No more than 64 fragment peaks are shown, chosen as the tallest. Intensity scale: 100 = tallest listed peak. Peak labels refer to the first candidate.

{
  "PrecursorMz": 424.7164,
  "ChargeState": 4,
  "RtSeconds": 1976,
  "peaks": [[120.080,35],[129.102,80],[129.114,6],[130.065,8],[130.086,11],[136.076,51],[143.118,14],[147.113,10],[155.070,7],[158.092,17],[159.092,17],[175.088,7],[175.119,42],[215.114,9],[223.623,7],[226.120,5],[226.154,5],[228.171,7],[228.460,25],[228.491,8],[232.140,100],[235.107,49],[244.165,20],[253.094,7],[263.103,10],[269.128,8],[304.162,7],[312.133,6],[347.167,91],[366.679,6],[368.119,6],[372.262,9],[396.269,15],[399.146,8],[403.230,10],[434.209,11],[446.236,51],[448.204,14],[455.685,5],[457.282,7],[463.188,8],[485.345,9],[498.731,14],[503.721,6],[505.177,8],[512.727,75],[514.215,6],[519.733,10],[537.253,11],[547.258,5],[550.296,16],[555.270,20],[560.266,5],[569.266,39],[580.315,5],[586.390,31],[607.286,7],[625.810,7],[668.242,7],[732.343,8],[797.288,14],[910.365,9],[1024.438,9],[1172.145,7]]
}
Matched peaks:
R immonium: 129.114
Y immonium: 136.076
y1-NH3: 158.092
y1: 175.119
y2-NH3: 215.114
y4++: 223.623
b2: 228.171
y2: 232.140
HD internal: 253.094
y3: 347.167
b6++: 366.679
HDD internal: 368.119
y4: 446.236
b7++: 448.204
b8-H2O++: 503.721
HDDH internal: 505.177
b8++: 512.727
b9-H2O++: 560.266
b9++: 569.266
b10++: 625.810
b6: 732.343
b8: 1024.438
Assignment: VKHDDHYELIVDGR
How sure: 98%
Other candidates: -
Modified residues: none
Mass error: -0.7 ppm
Intensity explained: 50%
Cleavages seen: 9 of 13
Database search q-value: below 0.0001
Protein match: Transcriptional regulator Kaiso (ZBTB33, Q86T24)
Species: Homo sapiens
Neutral mass: 1694.836 Da
Residues the ladder does not order: V1-K2, H3-H6

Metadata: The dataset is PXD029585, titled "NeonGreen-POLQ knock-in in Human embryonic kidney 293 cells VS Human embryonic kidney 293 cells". Species: Homo sapiens. Sample conditions: strain: HEK-293T; material: nuclear extract; extract: mNeonGreen-Trap immunoprecipitation. The digesting enzyme was trypsin. Data were collected with HCD fragmentation on Orbitrap Exploris 480.